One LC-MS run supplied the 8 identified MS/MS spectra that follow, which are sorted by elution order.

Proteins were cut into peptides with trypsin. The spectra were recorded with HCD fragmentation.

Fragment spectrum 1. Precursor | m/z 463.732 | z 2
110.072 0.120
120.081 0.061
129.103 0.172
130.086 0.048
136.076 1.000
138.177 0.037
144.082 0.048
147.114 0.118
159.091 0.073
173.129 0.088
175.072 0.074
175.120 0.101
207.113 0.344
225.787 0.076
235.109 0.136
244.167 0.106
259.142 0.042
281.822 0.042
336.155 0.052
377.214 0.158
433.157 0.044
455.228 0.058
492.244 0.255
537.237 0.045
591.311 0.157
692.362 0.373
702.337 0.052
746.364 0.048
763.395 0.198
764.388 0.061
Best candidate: YATVDTTR
Chance of being right: 99%
Annotated peaks: 136.08 imm Y, 175.12 y1+, 207.11 a2+, 235.11 b2+, 259.14 y2-NH3+, 336.16 b3+, 377.21 y3+, 455.23 precursor-NH3++, 492.24 y4+, 591.31 y5+, 692.36 y6+, 746.36 y7-NH3+, 763.40 y7+

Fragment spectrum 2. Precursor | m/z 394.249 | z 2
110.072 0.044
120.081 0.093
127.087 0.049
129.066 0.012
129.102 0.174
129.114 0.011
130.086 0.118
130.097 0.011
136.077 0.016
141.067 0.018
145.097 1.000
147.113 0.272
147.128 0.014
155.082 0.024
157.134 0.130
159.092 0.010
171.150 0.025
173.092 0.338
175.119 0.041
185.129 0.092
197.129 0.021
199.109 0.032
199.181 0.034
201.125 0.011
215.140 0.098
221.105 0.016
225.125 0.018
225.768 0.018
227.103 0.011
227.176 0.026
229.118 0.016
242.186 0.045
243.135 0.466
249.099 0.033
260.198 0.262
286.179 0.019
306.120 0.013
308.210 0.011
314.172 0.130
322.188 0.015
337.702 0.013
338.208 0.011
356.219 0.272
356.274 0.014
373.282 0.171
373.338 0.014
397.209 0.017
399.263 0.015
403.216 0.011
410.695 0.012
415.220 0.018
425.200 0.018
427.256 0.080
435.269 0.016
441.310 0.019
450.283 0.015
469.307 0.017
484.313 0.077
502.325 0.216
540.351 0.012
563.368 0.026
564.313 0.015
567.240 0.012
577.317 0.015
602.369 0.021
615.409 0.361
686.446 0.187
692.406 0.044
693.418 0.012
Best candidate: TAIELLK
Chance of being right: 95%
Annotated peaks: 129.10 y1-H2O+, 130.09 y1-NH3+, 145.10 a2+, 147.11 y1+, 155.08 b2-H2O+, 157.13 int. AI-CO, 173.09 b2+, 185.13 int. AI, 199.18 int. LL-CO, 215.14 int. IE-CO, 225.13 int. IE-H2O, 227.18 int. LL, 242.19 y2-H2O+, 243.14 int. IE, 260.20 y2+, 286.18 b3+, 308.21 y5++, 314.17 int. AIE, 338.21 int. IEL-H2O, 356.22 int. IEL, 373.28 y3+, 397.21 b4-H2O+, 415.22 b4+, 427.26 int. AIEL, 469.31 int. IELL, 484.31 y4-H2O+, 502.33 y4+, 615.41 y5+, 686.45 y6+

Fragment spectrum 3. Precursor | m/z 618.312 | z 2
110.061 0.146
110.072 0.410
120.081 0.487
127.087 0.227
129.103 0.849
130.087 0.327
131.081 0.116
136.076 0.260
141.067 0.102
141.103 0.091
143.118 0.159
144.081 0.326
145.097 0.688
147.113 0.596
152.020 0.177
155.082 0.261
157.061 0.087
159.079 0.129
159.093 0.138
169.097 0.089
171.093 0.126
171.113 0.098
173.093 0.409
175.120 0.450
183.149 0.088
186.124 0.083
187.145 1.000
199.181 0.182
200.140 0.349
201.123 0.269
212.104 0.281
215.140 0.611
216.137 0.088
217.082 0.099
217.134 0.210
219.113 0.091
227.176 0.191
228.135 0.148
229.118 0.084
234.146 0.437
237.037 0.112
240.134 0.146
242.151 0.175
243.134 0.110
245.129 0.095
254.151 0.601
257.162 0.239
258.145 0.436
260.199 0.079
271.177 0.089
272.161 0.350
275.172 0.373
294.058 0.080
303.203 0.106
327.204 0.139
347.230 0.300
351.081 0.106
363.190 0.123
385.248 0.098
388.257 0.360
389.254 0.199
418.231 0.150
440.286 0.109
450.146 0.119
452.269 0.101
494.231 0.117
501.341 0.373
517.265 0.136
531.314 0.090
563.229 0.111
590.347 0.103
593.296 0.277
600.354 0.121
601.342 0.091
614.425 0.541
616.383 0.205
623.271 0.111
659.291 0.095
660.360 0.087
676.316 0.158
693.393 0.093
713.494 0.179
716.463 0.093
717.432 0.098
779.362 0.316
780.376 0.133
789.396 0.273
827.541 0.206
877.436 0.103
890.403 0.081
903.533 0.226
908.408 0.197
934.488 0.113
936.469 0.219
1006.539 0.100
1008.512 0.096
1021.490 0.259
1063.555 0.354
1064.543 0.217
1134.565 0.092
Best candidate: TLLEGVEMTDK
Chance of being right: 99%
Annotated peaks: 129.10 y1-H2O+, 130.09 y1-NH3+, 147.11 y1+, 187.15 a2+, 215.14 b2+, 363.19 y3+, 494.23 y4+, 623.27 y5+, 779.36 y7+, 890.40 y8-H2O+, 908.41 y8+, 1021.49 y9+, 1134.57 y10+

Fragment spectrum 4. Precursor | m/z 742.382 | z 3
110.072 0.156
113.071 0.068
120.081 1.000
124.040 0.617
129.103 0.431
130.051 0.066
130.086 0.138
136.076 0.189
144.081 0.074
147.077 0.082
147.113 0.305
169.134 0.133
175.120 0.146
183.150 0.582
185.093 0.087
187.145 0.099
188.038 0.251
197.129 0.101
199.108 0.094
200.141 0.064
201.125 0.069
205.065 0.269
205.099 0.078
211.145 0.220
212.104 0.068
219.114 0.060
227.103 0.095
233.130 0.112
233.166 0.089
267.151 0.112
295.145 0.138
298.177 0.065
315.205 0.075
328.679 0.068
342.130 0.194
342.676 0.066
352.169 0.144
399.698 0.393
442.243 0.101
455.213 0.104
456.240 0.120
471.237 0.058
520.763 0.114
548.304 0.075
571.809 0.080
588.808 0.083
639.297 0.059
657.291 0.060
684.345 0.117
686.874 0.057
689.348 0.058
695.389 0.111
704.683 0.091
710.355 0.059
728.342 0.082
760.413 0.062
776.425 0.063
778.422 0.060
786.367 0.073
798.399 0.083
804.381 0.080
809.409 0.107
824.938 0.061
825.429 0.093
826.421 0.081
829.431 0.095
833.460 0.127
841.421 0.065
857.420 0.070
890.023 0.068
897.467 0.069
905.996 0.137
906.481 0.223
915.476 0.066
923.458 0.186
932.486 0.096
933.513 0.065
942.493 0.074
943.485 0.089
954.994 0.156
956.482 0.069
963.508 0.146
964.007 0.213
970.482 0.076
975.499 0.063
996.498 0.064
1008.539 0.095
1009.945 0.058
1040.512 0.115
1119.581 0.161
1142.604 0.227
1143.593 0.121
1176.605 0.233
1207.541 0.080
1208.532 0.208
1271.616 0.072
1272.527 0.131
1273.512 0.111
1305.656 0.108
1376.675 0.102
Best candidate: IPDEIMAALEPIKDNEEAVK
Chance of being right: 90%
Annotated peaks: 129.10 y1-H2O+, 130.09 y1-NH3+, 147.11 y1+, 183.15 a2+, 211.15 b2+, 298.18 a3+, 455.21 b4+, 571.81 y10++, 684.35 y12-NH3++, 689.35 y6+, 786.37 y7-H2O+, 804.38 y7+, 829.43 y15++, 841.42 b8+, 932.49 y8+, 1142.60 y10+
Probable second peptide in the scan: GM[+15.9949]FGFFFAEGPVNNFSDAKK (3+, m/z 742.68): 205.07 b2+, 548.30 y5+, 923.46 y8+, 1119.58 y10+, 1176.61 y11+, 1305.66 y12+

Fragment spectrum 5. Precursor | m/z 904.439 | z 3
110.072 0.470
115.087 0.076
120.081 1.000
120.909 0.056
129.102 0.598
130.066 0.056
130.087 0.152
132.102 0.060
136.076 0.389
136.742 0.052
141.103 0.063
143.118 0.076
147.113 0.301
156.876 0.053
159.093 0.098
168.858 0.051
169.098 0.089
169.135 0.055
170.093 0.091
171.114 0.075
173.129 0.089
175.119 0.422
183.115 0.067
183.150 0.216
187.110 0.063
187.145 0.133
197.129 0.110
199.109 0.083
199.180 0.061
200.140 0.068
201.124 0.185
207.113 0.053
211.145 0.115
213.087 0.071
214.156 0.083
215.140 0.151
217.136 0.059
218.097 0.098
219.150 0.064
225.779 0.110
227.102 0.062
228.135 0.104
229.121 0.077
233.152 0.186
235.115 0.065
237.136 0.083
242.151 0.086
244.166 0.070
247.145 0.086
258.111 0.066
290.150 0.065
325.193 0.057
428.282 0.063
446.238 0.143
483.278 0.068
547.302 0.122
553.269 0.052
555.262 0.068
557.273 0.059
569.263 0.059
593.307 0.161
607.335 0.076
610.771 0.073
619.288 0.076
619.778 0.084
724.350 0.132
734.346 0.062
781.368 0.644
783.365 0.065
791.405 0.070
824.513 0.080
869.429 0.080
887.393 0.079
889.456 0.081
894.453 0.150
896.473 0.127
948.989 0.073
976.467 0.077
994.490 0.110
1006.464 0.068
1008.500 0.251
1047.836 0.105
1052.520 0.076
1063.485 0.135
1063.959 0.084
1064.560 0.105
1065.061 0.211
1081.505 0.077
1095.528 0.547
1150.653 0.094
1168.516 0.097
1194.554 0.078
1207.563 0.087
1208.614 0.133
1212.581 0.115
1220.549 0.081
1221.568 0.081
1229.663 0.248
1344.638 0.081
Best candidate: QLQPHEYNSGTFTLSNLGMFGVDR
Chance of being right: 90%
Annotated peaks: 110.07 imm H, 120.08 imm F, 136.08 imm Y, 175.12 y1+, 214.16 a2+, 242.15 b2+, 290.15 y2+, 446.24 y4+, 593.31 y5+, 619.29 b11-H2O++, 619.78 b11-NH3++, 724.35 y6+, 781.37 y7+, 894.45 y8+, 994.49 b18++, 1008.50 y9+, 1095.53 y10+, 1208.61 y11+

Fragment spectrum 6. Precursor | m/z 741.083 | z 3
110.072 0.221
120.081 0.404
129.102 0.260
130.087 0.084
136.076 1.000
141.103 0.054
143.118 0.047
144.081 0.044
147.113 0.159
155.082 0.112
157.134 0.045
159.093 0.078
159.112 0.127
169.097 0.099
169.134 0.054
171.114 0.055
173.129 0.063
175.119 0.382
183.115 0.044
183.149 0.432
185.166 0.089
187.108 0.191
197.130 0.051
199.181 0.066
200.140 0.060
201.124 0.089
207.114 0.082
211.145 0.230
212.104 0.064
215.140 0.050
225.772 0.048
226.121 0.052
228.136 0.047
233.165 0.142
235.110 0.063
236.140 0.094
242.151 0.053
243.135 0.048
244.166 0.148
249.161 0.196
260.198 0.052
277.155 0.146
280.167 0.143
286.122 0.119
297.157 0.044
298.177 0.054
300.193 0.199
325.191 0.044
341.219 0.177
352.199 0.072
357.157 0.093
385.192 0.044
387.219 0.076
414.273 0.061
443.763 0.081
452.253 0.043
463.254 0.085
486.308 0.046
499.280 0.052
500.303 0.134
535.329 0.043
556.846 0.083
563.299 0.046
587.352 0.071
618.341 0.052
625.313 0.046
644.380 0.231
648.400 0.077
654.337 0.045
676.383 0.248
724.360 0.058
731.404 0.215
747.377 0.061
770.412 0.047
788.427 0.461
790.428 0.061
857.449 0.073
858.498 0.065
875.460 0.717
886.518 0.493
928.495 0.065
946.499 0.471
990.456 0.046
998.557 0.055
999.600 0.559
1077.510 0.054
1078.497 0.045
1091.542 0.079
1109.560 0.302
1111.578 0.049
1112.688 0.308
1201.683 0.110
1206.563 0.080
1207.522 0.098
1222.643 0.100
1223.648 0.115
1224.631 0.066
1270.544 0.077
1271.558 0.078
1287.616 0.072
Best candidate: LTHPNLPLILYASGSGGLLER
Chance of being right: 99%
Annotated peaks: 110.07 imm H, 136.08 imm Y, 143.12 int. GL-CO, 171.11 int. GL, 175.12 y1+, 183.15 int. LP-CO, 197.13 b2-H2O+, 200.14 int. NL-CO, 207.11 int. YA-CO, 211.15 int. LP, 212.10 int. PN, 215.14 b2+, 228.14 int. NL, 235.11 int. YA, 243.14 int. LE, 249.16 int. LY-CO, 277.16 int. LY, 341.22 int. GGLL, 352.20 b3+, 387.22 b7++, 443.76 b8++, 500.30 b9++, 556.85 b10++, 563.30 b5+, 587.35 y5+, 644.38 y6+, 676.38 b6+, 731.40 y7+, 770.41 y8-H2O+, 788.43 y8+, 857.45 y9-H2O+, 875.46 y9+, 886.52 b8+, 928.50 y10-H2O+, 946.50 y10+, 999.60 b9+, 1091.54 y11-H2O+, 1109.56 y11+, 1112.69 b10+, 1222.64 y12+, 1223.65 y12+ M+1

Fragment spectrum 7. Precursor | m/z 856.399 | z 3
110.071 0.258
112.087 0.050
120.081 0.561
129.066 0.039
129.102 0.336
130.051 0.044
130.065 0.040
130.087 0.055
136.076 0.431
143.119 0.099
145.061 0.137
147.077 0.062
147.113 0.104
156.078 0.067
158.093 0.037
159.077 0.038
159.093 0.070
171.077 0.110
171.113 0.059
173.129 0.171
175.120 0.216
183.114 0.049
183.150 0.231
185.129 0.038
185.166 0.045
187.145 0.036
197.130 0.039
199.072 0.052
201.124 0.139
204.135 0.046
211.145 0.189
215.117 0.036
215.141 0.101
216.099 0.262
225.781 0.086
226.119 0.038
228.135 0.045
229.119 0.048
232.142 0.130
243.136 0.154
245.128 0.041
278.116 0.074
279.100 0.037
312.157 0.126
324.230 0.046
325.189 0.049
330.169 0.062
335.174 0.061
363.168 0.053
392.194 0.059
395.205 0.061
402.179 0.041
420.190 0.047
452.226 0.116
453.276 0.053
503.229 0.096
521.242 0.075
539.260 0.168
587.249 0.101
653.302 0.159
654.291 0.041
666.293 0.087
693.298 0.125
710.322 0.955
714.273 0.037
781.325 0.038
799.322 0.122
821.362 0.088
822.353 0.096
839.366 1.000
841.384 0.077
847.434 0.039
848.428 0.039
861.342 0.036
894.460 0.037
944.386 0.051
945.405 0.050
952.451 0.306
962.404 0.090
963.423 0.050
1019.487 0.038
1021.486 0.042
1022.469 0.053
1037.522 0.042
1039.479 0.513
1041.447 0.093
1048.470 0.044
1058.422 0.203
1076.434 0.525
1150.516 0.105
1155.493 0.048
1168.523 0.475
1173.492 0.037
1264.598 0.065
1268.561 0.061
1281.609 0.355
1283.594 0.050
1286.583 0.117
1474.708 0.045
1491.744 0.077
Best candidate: SGAFGTYDYNPLLESLEGNSGYGR
Chance of being right: 90%
Annotated peaks: 112.09 imm R-NH3, 120.08 imm F, 129.07 int. GA, 136.08 imm Y, 145.06 b2+, 158.09 y1-NH3+, 159.08 int. GT, 173.13 int. SL-CO, 175.12 y1+, 183.11 int. SL-H2O, 183.15 int. PL-CO, 201.12 int. SL, 211.15 int. PL, 215.12 y2-NH3+, 215.14 int. LE-CO, 216.10 b3+, 232.14 y2+, 243.14 int. LE, 278.12 int. YN, 279.10 int. YD, 312.16 int. LES-H2O, 324.23 int. PLL, 325.19 int. NPL, 330.17 int. LES, 335.17 a4+, 363.17 b4+, 392.19 a5+, 395.21 y3+, 402.18 b5-H2O+, 420.19 b5+, 452.23 y4+, 503.23 b6-H2O+, 521.24 b6+, 539.26 y5+, 653.30 y6+, 666.29 b7-H2O+, 693.30 y7-NH3+, 710.32 y7+, 781.33 b8-H2O+, 799.32 b8+, 821.36 y8-H2O+, 839.37 y8+, 944.39 b9-H2O+, 952.45 y9+, 1039.48 y10+, 1058.42 b10-H2O+, 1076.43 b10+, 1150.52 y11-H2O+, 1168.52 y11+, 1173.49 b11+, 1268.56 b12-H2O+, 1281.61 y12+, 1286.58 b12+, 1474.71 y14-NH3+, 1491.74 y14+

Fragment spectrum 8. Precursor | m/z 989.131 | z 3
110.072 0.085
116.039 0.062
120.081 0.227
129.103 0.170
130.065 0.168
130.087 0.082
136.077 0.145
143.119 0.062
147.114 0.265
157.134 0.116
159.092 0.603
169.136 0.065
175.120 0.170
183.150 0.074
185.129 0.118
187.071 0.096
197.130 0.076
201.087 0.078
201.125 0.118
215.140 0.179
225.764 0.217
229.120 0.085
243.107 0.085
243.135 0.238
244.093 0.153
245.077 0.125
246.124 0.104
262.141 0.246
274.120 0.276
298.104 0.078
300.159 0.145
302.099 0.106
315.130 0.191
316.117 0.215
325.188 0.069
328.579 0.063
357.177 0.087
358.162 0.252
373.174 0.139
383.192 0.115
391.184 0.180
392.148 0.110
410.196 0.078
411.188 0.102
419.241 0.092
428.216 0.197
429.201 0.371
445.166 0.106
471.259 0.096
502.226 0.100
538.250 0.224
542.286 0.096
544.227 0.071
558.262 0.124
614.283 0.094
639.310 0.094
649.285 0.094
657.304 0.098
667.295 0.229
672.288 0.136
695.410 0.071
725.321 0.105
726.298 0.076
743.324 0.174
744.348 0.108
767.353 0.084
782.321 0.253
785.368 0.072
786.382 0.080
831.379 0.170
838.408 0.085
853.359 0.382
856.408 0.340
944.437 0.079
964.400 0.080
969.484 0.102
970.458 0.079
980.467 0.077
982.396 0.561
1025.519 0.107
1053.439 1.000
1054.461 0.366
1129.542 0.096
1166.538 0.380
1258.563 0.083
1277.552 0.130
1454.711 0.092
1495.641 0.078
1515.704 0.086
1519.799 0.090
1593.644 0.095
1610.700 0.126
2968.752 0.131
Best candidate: IEDAIDQAISWLDSNQLAEADEFEDK
Chance of being right: 90%
Annotated peaks: 120.08 imm F, 129.10 y1-H2O+, 130.09 y1-NH3+, 147.11 y1+, 157.13 int. AI-CO, 159.09 imm W, 185.13 int. AI, 187.07 int. DA, 201.09 int. AE, 201.13 int. IS, 215.14 a2+, 229.12 int. ID, 243.11 int. NQ, 243.14 b2+, 244.09 int. DQ, 245.08 int. ED, 246.12 int. SW-CO, 262.14 y2+, 274.12 int. SW, 298.10 int. EDA-H2O, 300.16 int. DAI, 315.13 int. DQA, 316.12 int. EDA, 357.18 int. IDQ, 358.16 b3+, 373.17 y3-H2O+, 391.18 y3+, 392.15 int. DEF, 411.19 b4-H2O+, 428.22 int. AIDQ, 429.20 b4+, 445.17 int. DSNQ, 538.25 y4+, 542.29 b5+, 639.31 b6-H2O+, 649.29 y5-H2O+, 657.30 b6+, 667.30 y5+, 767.35 b7-H2O+, 782.32 y6+, 785.37 b7+, 838.41 b8-H2O+, 853.36 y7+, 856.41 b8+, 964.40 y8-H2O+, 969.48 b9+, 982.40 y8+, 1053.44 y9+, 1166.54 y10+, 1277.55 y11-NH3+, 1495.64 y13+, 1593.64 y14-NH3+, 1610.70 y14+